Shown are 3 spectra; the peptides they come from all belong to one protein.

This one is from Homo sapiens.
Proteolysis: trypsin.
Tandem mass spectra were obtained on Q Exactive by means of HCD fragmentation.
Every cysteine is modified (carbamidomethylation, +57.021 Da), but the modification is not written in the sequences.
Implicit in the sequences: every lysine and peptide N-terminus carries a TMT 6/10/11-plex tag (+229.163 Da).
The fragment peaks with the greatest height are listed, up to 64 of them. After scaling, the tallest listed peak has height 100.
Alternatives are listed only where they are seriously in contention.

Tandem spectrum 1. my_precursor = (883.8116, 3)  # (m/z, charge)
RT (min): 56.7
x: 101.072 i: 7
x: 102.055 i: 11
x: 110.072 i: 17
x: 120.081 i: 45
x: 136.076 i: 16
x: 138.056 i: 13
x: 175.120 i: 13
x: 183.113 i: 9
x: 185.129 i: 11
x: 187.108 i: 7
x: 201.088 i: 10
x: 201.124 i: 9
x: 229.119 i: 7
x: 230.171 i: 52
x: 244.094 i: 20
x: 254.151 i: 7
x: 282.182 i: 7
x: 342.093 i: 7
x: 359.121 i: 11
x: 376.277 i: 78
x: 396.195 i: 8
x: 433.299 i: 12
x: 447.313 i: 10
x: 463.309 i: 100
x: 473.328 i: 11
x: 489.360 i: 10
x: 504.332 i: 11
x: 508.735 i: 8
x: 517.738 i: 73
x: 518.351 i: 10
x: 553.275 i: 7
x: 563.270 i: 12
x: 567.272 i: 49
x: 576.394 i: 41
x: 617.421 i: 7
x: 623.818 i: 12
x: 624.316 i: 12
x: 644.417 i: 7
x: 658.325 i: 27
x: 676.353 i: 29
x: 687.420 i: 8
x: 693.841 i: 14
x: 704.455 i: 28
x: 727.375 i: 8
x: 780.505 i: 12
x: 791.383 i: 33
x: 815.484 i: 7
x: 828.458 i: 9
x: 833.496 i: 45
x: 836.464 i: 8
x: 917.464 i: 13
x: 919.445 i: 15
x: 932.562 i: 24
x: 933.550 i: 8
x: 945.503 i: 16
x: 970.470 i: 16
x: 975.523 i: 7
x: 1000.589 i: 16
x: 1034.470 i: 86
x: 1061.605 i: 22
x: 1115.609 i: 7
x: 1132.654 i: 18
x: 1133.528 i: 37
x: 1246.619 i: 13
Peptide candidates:
* AM(ox)DLDQDVLSALAEVEQLSK (almost certain)
Marked peaks: y2 (463.309) | b7 (1034.470) | y1 (376.277) | cleaved tag (230.171) | y5 (833.496) | y3 (576.394) | b8 (1133.528) | b5 (791.383) | b4 (676.353) | y4 (704.455) | y6 (932.562) | y7 (1061.605) | internal DQ (244.094) | y8 (1132.654) | b7-CH4SO (970.470) | b6 (919.445) | b9 (1246.619) | b3 (563.270) | internal DQD (359.121) | internal AL (185.129) | Imm-E (102.055) | internal AE (201.088) | internal LS (201.124) | internal LS-H2O (183.113) | y4-NH3 (687.420) | internal DL (229.119) | y5-H2O (815.484) | Imm-Q (101.072) | y8-NH3 (1115.609)

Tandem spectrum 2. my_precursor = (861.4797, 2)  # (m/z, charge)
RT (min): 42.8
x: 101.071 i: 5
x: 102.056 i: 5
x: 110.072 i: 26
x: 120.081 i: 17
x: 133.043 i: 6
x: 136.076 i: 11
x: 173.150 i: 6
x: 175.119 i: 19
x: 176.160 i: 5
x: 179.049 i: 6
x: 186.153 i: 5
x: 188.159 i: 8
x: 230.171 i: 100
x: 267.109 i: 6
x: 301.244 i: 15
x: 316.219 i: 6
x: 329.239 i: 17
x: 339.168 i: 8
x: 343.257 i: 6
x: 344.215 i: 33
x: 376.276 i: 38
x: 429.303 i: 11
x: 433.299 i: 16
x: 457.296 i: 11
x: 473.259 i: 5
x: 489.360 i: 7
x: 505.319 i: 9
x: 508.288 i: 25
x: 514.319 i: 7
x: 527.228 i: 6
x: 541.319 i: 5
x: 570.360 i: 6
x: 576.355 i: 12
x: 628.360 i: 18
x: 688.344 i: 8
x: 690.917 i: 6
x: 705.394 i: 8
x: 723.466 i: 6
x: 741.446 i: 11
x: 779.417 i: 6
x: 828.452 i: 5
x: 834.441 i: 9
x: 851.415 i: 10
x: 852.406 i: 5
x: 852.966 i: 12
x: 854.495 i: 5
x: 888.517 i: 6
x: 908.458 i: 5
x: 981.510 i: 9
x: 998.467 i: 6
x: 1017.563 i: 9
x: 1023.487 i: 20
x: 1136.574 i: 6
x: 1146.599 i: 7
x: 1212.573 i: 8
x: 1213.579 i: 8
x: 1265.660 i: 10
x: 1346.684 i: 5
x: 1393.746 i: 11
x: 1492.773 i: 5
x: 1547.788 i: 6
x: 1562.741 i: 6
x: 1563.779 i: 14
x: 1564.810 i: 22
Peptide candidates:
* NIGNLFEEAEK (almost certain)
Marked peaks: cleaved tag (230.171) | y1 (376.276) | b1 (344.215) | b4 (628.360) | Imm-F (120.081) | y3 (576.355) | parent-NH3++ (852.966) | b5 (741.446) | b2 (457.296) | a2 (429.303) | y9 (1265.660) | y5 (834.441) | b7 (1017.563) | y2 (505.319) | y6 (981.510) | y4 (705.394) | b8 (1146.599) | b3 (514.319) | a1 (316.219) | b6 (888.517) | Imm-E (102.056) | b10 (1346.684)

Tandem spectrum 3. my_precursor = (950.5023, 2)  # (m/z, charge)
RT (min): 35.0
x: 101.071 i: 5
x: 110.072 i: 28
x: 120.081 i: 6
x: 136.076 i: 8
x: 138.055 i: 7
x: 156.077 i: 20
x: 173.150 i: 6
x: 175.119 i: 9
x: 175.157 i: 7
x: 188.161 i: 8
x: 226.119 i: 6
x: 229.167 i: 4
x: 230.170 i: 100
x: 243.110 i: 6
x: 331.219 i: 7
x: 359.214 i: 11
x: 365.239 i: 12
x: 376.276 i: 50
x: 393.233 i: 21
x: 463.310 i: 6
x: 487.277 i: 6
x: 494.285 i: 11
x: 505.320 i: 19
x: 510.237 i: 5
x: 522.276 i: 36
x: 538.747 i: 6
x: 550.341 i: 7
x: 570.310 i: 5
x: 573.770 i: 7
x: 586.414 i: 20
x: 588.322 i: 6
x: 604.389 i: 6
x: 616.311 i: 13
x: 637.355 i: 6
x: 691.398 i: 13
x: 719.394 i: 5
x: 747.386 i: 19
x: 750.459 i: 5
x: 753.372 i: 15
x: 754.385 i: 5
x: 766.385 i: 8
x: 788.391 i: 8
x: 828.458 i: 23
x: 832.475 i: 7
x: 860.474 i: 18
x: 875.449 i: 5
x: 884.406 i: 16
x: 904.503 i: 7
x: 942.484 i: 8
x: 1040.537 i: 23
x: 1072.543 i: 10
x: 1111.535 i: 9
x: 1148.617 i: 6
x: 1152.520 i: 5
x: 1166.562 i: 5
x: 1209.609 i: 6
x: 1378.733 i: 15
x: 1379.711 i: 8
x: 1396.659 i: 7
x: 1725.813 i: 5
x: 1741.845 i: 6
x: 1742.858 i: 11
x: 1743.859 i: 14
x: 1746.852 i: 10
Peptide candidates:
* YEPQLPDHWEK (almost certain)
Marked peaks: cleaved tag (230.170) | y1 (376.276) | b2 (522.276) | Imm-H (110.072) | y6 (1040.537) | y4 (828.458) | b1 (393.233) | y2 (505.320) | b4 (747.386) | b5 (860.474) | y9 (1378.733) | y3 (691.398) | a1 (365.239) | a2 (494.285) | b7 (1072.543) | Imm-Y (136.076) | a5 (832.475) | internal PQ (226.119) | b8 (1209.609) | a4 (719.394) | y10++ (754.385) | Imm-Q (101.071)
Likely co-fragmented peptide: EQEHMINWVEK [z=2] - y3 (604.389) | b3 (616.311) | b4 (753.372) | b7 (1111.535)

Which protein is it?
Laminin subunit beta-1 (LAMB1, P07942).